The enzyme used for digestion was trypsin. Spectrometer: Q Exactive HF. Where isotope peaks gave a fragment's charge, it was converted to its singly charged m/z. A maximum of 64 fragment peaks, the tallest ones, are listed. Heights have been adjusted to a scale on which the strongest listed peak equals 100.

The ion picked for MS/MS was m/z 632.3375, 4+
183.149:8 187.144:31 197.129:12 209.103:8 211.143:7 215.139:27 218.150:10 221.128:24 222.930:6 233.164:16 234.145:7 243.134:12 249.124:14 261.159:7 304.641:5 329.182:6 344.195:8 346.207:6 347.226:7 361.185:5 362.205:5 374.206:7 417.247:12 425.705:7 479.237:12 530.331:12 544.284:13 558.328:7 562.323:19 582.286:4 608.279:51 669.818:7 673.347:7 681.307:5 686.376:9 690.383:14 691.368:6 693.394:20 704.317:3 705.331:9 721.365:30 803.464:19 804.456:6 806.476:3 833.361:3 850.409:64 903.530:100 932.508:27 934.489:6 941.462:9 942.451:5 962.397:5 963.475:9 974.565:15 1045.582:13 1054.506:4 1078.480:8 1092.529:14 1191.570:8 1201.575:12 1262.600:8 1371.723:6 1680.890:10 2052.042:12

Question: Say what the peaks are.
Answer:
218.15  y2
346.21  y3
417.25  y4
530.33  y5
693.39  y6
806.48  y7
903.53  y8
974.57  y9
1371.72  y12
686.38  y12++
1680.89  y15
2052.04  y18
215.14  b2
362.21  b3
329.18  y3-NH3
197.13  b2-H2O
344.20  b3-H2O
187.14  a2
374.21  int PLY
558.33  int PLYLA

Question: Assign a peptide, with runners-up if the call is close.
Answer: ITFLANWHATPYHAPLYLAQAK - 0.99

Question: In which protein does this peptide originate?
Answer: Thiamine pyrimidine synthase (BJF96_g6495, A0AA45AKF8), residues 326 to 347; number of other genes with the same peptide: 1.

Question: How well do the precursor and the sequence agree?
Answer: Theory gives m/z 632.3378; the error is then -0.4 ppm.

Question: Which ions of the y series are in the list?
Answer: y2, y3, y4, y5, y6, y7, y8, y9, y12, y15 and y18.

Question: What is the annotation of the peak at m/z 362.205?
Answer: m/z 362.205 is identified as b3, representing the first 3 residues (ITF), charge 1+.